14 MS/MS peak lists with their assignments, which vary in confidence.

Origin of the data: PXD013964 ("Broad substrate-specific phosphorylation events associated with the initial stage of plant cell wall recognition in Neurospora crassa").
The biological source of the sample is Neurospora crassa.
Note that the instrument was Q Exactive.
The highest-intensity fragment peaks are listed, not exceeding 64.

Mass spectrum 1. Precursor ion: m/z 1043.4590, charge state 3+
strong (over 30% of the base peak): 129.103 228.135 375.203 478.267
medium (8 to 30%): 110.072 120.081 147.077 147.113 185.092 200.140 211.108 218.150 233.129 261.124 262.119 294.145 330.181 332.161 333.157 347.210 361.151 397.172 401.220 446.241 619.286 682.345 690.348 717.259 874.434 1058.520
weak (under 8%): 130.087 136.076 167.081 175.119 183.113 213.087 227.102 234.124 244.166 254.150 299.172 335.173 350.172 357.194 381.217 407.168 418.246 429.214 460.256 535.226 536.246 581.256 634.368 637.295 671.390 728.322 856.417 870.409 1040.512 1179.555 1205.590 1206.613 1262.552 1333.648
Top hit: unidentified

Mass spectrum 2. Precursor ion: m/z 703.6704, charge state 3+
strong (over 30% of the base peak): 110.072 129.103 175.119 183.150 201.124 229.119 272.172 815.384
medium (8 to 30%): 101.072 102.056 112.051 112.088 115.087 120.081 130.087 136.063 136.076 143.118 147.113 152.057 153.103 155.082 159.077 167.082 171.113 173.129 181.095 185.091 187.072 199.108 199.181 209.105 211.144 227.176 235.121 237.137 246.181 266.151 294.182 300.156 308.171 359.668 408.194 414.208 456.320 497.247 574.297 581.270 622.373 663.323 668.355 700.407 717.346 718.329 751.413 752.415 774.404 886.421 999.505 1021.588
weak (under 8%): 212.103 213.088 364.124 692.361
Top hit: no peptide assigned

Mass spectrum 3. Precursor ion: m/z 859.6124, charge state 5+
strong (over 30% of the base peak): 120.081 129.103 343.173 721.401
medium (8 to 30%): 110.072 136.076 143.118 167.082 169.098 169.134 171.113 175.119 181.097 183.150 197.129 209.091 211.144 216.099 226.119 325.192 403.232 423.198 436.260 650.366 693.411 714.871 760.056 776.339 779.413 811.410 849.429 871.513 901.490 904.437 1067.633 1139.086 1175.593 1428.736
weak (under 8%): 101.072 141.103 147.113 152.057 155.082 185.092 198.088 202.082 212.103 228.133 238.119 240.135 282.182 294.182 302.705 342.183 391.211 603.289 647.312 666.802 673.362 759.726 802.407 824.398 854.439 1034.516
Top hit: not identified

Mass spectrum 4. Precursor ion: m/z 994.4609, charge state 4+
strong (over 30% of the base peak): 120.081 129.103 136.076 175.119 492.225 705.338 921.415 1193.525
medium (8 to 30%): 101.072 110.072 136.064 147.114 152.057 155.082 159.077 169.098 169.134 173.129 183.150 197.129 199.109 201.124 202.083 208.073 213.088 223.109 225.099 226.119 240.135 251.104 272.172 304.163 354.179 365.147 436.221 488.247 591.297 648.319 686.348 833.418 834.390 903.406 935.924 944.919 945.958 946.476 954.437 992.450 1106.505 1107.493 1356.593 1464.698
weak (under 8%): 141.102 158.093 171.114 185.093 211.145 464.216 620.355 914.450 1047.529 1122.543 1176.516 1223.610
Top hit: unidentified

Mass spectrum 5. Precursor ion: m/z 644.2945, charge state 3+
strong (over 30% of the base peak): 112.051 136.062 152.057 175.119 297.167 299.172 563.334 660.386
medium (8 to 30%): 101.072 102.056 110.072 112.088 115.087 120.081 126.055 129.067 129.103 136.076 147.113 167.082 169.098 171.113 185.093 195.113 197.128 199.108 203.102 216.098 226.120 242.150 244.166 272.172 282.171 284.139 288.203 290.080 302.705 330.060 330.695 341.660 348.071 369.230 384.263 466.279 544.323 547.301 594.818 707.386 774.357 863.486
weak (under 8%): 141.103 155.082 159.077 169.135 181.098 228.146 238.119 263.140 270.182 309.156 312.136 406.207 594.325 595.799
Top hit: not identified

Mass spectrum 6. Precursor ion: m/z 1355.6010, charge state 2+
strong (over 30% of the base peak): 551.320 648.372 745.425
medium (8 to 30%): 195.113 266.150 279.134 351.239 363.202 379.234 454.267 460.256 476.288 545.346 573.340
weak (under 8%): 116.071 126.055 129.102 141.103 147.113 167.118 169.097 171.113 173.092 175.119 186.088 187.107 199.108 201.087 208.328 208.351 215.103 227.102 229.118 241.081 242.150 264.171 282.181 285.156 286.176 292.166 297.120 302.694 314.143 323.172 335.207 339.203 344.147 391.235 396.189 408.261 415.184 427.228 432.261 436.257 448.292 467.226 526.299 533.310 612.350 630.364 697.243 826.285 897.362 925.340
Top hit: unidentified

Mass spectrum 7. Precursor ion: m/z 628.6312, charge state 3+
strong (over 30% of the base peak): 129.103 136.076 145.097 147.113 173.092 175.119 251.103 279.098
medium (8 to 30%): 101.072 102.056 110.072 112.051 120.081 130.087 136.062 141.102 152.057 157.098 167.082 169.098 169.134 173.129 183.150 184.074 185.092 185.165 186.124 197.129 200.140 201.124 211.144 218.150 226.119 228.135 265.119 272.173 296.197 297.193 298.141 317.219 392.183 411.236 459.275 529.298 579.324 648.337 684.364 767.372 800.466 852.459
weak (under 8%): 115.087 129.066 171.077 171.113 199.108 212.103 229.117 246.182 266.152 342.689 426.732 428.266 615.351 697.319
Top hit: no peptide assigned

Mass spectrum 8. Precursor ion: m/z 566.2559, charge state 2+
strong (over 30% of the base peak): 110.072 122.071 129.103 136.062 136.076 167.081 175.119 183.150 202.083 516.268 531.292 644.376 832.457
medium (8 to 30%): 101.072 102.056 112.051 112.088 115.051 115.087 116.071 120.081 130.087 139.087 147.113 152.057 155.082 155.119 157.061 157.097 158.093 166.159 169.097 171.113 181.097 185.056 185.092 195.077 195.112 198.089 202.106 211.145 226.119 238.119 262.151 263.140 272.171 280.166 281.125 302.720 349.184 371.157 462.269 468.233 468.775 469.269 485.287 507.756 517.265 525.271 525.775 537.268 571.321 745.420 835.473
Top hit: SNSTLS[+79.9663]LSSR
Posterior probability: 99%
Formula: C41H75N14O21P
Calculated mass: 1130.4969 Da
Precursor mass error: +0.3 ppm
Matched intensity: 28%
Stretches of unproven order: S1-N2, S3-S6
Annotation: immonium R-NH3 (112.09), y1-NH3 (158.09), y1 (175.12), b2-NH3 (185.06), b2 (202.08), y2 (262.15), y3 (349.18), y4 (462.27), prec-H3PO4^2 (517.27), y5-H3PO4 (531.29), y6-H3PO4 (644.38), y7-H3PO4 (745.42), y8-H3PO4 (832.46)

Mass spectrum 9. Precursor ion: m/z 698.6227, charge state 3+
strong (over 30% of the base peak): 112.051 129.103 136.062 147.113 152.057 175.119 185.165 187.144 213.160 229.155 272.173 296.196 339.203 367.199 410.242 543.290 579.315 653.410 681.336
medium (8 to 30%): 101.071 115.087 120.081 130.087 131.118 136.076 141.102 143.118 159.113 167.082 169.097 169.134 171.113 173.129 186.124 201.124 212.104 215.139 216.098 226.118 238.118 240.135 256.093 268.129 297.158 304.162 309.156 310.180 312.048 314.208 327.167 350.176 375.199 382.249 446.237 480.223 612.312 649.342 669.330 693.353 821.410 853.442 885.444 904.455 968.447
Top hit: unidentified

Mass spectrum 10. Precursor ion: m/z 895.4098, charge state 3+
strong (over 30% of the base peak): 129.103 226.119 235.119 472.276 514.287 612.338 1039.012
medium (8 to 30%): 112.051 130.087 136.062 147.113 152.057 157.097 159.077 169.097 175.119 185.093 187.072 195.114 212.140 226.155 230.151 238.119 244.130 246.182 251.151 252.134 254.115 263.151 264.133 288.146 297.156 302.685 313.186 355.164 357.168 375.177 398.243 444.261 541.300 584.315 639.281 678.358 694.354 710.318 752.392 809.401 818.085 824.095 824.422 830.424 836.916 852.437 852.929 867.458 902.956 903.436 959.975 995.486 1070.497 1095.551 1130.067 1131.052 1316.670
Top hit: KTS[+79.9663]ISANTSNFSTAS[+79.9663]PATASRPATR
Posterior probability: 80%
Close rivals: KT[+79.9663]SISANTSNFSTAS[+79.9663]PATASRPATR, 5%
The peaks do not settle the modification site.
Annotation for the first candidate: y1 (175.12), b2-H2O (212.14), int. ATA-H2O (226.12), b2 (230.15), int. ATA (244.13), y4 (444.26), y10^2 (514.29), y12-H3PO4^2 (584.32), y14-H3PO4^2 (678.36), b13^2 (710.32), y18-H3PO4^2 (902.96), y19-H3PO4^2 (959.98), y20-H3PO4^2 (995.49), y21-H3PO4^2 (1039.01), y22-H3PO4^2 (1095.55)

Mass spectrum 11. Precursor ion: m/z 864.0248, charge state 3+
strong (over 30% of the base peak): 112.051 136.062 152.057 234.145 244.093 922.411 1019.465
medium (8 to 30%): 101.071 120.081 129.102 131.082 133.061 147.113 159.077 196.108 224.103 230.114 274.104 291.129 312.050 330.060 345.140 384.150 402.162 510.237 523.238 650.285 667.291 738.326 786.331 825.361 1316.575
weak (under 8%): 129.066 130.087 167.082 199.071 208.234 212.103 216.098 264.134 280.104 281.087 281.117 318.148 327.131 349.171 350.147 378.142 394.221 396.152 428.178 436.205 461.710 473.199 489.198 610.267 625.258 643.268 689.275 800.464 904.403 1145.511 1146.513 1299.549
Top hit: not identified

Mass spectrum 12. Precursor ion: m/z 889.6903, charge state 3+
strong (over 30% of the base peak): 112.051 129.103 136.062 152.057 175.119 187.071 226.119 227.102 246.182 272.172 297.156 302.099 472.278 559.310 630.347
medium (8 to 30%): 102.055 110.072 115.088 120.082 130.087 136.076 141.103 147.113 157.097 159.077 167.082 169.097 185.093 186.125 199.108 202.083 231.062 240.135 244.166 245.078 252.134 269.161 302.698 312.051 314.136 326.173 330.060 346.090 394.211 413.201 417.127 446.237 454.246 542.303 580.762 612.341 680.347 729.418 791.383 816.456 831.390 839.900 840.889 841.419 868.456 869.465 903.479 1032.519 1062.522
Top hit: GVS[+79.9663]APSS[+79.9663]TTGVDADDDESSVASPEVK
Posterior probability: 25%
Close rivals: GVS[+79.9663]APS[+79.9663]STTGVDADDDESSVASPEVK, 20%; GVS[+79.9663]APSST[+79.9663]TGVDADDDESSVASPEVK, 15%; GVS[+79.9663]APSSTT[+79.9663]GVDADDDESSVASPEVK, 15%
The peaks do not settle the modification site.
Annotation for the first candidate: immonium E (102.06), a2 (129.10), y1-NH3 (130.09), int. AP-CO (141.10), y1 (147.11), b2 (157.10), int. TG (159.08), int. PS-H2O (167.08), int. AP (169.10), int. PS (185.09), int. DA (187.07), int. PE-CO (199.11), b3-H3PO4 (226.12), int. PE (227.10), int. DD (231.06), int. DE (245.08), y2 (246.18), b4-H3PO4 (297.16), int. DAD (302.10), int. SPE (314.14), int. PEV (326.17), int. DDD (346.09), b5-H3PO4 (394.21), int. SPEV (413.20), int. DADD (417.13), y4 (472.28), y5 (559.31), y6-H2O (612.34), y6 (630.35), y7 (729.42), y9 (903.48), y10 (1032.52)

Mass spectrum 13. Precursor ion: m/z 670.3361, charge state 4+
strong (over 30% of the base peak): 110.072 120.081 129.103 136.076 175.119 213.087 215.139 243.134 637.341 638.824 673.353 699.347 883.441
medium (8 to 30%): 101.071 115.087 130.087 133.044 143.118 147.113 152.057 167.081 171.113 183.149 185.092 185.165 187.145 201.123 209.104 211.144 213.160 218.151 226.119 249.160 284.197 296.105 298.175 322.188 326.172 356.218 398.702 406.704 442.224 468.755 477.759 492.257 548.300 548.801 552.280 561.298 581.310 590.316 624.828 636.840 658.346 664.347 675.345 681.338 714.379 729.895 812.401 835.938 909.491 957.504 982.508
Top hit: unknown

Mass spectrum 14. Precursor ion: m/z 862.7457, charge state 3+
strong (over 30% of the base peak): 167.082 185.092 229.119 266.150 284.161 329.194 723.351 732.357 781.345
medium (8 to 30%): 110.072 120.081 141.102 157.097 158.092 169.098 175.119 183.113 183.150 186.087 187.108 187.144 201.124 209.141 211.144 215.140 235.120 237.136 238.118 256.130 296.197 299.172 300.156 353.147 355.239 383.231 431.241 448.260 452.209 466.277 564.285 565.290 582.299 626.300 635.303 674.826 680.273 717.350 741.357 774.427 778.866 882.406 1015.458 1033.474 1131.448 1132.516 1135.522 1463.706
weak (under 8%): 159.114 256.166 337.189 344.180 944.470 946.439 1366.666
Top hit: no peptide assigned